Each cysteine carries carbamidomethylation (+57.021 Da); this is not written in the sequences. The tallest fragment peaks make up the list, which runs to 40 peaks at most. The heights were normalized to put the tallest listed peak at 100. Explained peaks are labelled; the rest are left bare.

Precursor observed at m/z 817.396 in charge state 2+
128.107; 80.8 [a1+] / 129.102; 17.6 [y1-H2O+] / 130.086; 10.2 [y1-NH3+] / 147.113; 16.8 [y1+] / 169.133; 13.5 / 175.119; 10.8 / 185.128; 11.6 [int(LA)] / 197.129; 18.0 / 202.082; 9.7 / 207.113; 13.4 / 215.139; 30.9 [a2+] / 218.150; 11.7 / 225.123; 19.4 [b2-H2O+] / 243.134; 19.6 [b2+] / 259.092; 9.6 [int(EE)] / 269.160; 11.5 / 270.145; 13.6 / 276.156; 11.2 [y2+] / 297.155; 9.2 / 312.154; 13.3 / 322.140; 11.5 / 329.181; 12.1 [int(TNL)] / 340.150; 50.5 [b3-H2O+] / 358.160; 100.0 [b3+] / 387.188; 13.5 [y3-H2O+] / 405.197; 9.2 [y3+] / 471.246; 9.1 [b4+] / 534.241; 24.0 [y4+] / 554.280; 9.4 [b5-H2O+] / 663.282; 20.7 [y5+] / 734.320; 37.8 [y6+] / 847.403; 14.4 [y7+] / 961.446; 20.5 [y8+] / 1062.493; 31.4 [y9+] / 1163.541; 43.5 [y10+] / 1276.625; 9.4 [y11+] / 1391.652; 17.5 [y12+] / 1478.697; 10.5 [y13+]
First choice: [Acetyl]-ISDLTTNLAEEEEK
Reliability: 99%
Close rivals: none in contention
Molecular formula: C68H112N16O30 | Monoisotopic mass: 1632.7730 Da | Explained intensity: 83% | Bonds covered: 13 of 13 | Protein: Myosin-11 (MYH11, P35749) | Position in protein: 1008-1021 | Neutral mass: 1632.777 Da | Stretches of unproven order: none

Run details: The sample was prepared from Homo sapiens. Recorded for this sample: clinical group: histologically normal; time: adult; material: urinary bladder; extract: SDS-PAGE gel protein fractionation; method: gel fractionation, LTQ Orbitrap Elite; fraction: 09. Protein cleavage by trypsin. For these spectra the fragmentation method was HCD.